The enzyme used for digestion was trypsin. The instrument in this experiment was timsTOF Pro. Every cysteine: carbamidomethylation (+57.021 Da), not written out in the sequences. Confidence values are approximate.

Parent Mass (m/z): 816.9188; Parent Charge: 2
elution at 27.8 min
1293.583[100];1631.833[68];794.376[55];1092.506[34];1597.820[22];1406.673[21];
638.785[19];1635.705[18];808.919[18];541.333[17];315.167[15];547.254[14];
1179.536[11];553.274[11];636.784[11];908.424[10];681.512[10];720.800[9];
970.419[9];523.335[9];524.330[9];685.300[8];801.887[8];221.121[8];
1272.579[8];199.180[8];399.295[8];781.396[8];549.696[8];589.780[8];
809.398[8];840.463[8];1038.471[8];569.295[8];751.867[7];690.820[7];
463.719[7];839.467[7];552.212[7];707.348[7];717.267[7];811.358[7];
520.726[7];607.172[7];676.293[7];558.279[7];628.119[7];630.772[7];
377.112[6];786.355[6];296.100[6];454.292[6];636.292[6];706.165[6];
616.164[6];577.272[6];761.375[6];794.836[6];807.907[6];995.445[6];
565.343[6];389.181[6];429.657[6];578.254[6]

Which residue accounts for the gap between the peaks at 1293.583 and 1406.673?
The two peaks differ by 113.090; this matches leucine or isoleucine (L/I), residue mass 113.084.

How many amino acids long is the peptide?
The peptide is 16 residues long.

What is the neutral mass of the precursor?
Using (m/z − 1.00728) × 2, the mass is 1631.823 Da.

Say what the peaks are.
{"1293.58": "y13", "794.38": "y8", "1092.51": "y11", "1406.67": "y14", "638.79": "y13-NH3 2+", "541.33": "b5", "315.17": "int(INS)", "1179.54": "y12", "553.27": "y5", "908.42": "y9", "199.18": "a2", "751.87": "y15-NH3 2+", "839.47": "b8", "807.91": "parent-H2O 2+", "995.45": "y10", "389.18": "y8-NH3 2+"}

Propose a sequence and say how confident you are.
LIINSPSNPSGGAYSR (confidence 99%)

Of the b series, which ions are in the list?
b5 and b8.

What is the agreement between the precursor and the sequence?
Expected m/z 816.9206; deviation -2.3 ppm.